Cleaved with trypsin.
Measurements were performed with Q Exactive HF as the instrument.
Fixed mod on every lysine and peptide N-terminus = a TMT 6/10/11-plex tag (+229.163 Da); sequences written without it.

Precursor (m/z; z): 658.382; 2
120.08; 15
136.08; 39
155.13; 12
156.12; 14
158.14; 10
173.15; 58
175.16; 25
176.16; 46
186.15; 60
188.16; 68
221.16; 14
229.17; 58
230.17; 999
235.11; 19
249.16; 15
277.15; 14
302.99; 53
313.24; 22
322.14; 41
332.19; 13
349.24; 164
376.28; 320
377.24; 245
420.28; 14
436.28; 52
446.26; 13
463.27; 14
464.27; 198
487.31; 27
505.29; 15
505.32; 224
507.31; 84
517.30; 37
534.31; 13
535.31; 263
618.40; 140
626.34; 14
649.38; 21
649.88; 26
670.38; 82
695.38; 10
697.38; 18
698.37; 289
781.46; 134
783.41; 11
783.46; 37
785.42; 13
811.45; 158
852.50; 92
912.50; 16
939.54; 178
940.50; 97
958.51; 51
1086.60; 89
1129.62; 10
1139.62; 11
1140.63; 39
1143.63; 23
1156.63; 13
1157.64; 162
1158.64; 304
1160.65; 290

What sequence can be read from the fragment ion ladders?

The 2+ precursor ion, m/z 658.382, has neutral mass 1314.749 Da.

From a start of water plus a proton (19.018), the y ions read from the C-terminal end:
y1 376.28: +357.26 = K(+229.16)
y2 505.32: +129.04 = E
y3 618.40: +113.08 = L/I
y4 781.46: +163.06 = Y
y5 852.50: +71.04 = A
y6 939.54: +87.04 = S
Gap between the last y ion and the whole peptide (MH+): 376.22 = F with the terminal +229.16

b ladder, read from the N-terminal end, beginning with a proton (1.007):
b1 377.24: +376.23 = F with the terminal +229.16
b2 464.27: +87.03 = S
b3 535.31: +71.04 = A
b4 698.37: +163.06 = Y
b5 811.45: +113.08 = L/I
b6 940.50: +129.05 = E
Difference between MH+ less water and the last b ion: 357.25 = K(+229.16)

FSAYLEK, calculated mass 1314.759 Da, is the peptide that was matched. Caveat: nothing in these steps tells L from I.

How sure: 99%
Labelled peaks: imm(F) at 120.08; imm(Y) at 136.08; intact tag at 230.17; int(AY) at 235.11; int(YL-CO) at 249.16; int(YL) at 277.15; int(SAY) at 322.14; a1 at 349.24; y1 at 376.28; b1 at 377.24; a2 at 436.28; b2-H2O at 446.26; b2 at 464.27; y2-H2O at 487.31; y2 at 505.32; a3 at 507.31; b3-H2O at 517.30; b3 at 535.31; y3 at 618.40; precursor-H2O^2 at 649.38; precursor-H2O^2 M+1 at 649.88; a4 at 670.38; b4 at 698.37; y4 at 781.46; a5 at 783.46; b5 at 811.45; y5 at 852.50; a6 at 912.50; y6 at 939.54; b6 at 940.50